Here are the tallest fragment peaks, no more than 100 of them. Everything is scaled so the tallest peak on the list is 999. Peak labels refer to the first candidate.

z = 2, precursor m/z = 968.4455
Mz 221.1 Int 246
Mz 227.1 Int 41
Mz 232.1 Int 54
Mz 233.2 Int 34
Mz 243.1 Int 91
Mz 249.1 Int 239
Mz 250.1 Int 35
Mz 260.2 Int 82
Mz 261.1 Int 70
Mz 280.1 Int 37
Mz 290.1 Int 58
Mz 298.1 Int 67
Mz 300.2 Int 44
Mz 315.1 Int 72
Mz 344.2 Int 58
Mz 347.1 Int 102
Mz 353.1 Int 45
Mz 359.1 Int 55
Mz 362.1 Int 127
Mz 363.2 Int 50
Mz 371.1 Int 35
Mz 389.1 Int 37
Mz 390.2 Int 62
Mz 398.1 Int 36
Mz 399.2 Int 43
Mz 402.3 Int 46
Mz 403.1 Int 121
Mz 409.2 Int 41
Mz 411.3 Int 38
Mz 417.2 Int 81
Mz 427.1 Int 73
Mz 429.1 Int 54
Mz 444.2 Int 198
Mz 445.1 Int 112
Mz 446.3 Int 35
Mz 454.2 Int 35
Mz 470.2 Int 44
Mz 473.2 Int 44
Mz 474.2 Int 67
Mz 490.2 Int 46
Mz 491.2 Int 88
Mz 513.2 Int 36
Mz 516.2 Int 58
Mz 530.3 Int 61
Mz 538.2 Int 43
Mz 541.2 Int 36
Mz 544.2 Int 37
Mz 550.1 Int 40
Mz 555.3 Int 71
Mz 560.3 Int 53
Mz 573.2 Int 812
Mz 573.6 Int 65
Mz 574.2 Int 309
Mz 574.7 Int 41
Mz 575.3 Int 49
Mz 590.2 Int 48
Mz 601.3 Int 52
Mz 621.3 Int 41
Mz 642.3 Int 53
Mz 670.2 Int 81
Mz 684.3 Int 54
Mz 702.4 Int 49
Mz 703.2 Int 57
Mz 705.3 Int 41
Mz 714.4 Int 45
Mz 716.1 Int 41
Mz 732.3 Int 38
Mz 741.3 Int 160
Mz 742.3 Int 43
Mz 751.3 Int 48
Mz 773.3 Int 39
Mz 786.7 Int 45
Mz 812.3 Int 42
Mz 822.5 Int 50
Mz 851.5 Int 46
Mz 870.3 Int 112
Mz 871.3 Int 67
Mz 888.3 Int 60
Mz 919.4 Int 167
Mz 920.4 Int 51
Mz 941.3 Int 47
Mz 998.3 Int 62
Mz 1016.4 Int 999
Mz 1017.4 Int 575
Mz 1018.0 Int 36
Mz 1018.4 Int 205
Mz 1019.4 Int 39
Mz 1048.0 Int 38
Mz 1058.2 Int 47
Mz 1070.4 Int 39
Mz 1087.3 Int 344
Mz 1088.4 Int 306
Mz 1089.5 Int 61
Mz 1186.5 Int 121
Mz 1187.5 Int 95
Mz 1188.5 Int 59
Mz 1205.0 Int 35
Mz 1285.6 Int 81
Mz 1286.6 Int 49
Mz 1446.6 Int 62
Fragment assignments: 347.1 y3 +AEK, 573.2 y5 +PE, 702.4 y6 +E, 919.4 y8 +GC[Carbamidomethyl], 1016.4 y9 +P, 1087.3 y10 +A, 544.2 y10^2, 1186.5 y11 +V, 1285.6 y12 +V, 249.1 b2 +TF, 362.1 b3 +L, 491.2 b4 +E, 920.4 b8, 555.3 y5-18, 684.3 y6-18, 998.3 y9-18, 1070.4 y10-17, 344.2 b3-18, 473.2 b4-18, 732.3 b6-18, 221.1 a2, 1187.5 y11 isotope, 1286.6 y12 isotope
Proposed peptide: TFLEC[Carbamidomethyl]VVAPGC[Carbamidomethyl]EPEAEK, probability 0.99
Modified residues: carbamidomethylation on C5 and carbamidomethylation on C11
Chemical formula: C83H130N20O29S2
Calculated mass: 1934.8754 Da
Precursor error: +0.5 ppm
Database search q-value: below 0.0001

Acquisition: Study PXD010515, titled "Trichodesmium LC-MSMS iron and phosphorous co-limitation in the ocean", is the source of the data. Source species: Trichodesmium erythraeum IMS101. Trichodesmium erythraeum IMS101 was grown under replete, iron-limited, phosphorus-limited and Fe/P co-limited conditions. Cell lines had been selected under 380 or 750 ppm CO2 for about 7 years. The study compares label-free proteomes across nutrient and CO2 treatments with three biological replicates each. The sample: strain: IMS101. The proteins underwent trypsin digestion. The mass spectrometer was Orbitrap Fusion. Fragments were measured at unit resolution, so match them within 0.5 m/z.